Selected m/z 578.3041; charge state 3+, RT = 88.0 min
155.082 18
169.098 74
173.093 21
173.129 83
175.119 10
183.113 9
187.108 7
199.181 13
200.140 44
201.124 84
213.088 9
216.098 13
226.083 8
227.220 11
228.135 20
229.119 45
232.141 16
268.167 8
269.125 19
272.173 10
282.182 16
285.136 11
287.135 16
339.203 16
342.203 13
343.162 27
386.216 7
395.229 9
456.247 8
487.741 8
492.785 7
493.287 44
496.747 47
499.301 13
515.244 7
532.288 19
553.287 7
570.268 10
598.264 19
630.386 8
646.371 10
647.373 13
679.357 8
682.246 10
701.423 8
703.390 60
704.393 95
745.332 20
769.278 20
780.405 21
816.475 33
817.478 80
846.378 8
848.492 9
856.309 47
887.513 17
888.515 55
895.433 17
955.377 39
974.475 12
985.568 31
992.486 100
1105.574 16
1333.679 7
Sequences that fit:
#1 ATNIDILPDTFHFTK (0.99)
Modifications: none
Calculated mass: 1731.8832 Da
Cleavages seen: 11 of 14
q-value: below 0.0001
Protein's organism: Danio rerio
Ion assignments: 395.229 (y3); 532.288 (y4); 679.357 (y5); 780.405 (y6); 895.433 (y7); 992.486 (y8); 496.747 (y8^2+); 1105.574 (y9); 553.287 (y9^2+); 1333.679 (y11); 173.093 (b2); 287.135 (b3); 515.244 (b5); 974.475 (y8-H2O); 487.741 (y8-H2O^2+); 155.082 (b2-H2O); 269.125 (b3-H2O); 342.203 (int IDI); 343.162 (int NID); 456.247 (int NIDI); 598.264 (int PDTFH); 745.332 (int PDTFHF)
Looks chimeric with: GLPALGFINPR [z=2] - 175.119 (y1); 268.167 (b3); 272.173 (y2); 339.203 (b4); 386.216 (y3); 499.301 (y4); 646.371 (y5); 703.390 (y6); 816.475 (y7); 887.513 (y8)

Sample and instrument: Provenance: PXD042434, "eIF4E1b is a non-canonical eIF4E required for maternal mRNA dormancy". Sample origin: Danio rerio. Protease for the digest: trypsin. Fragmentation: HCD.